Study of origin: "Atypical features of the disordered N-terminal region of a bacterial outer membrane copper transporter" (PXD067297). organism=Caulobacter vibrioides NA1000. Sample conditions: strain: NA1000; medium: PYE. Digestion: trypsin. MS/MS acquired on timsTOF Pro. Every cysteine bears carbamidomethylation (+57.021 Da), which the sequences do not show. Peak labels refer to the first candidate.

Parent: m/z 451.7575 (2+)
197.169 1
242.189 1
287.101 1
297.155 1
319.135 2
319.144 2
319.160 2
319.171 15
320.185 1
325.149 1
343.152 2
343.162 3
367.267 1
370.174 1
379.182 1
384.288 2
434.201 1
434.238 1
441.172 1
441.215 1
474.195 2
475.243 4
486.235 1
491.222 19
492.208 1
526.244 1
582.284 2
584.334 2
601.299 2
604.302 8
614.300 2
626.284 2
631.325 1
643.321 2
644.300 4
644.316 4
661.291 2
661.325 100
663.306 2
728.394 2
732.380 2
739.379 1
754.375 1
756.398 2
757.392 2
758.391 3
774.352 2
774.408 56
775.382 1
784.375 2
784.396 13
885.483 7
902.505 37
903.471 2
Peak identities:
- 319.171: y3
- 434.201: y4
- 491.222: y5
- 604.302: y6
- 661.325: y7
- 774.408: y8
- 242.189: b2
- 584.334: b6
- 728.394: b8
- 474.195: y5-NH3
- 643.321: y7-H2O
- 644.300: y7-NH3
- 756.398: y8-H2O
- 757.392: y8-NH3
- 902.505: precursor
- 343.162: internal GLGD
Possible identities:
1. KLGLGDGSR, 99%
Calculated mass: 901.4981 Da
Error: +2.6 ppm
Explained intensity: 76%
Bonds covered: 7 of 8
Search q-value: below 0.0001
Protein's organism: Caulobacter vibrioides
Observed mass: 901.500 Da
Stretches of unproven order: G7-S8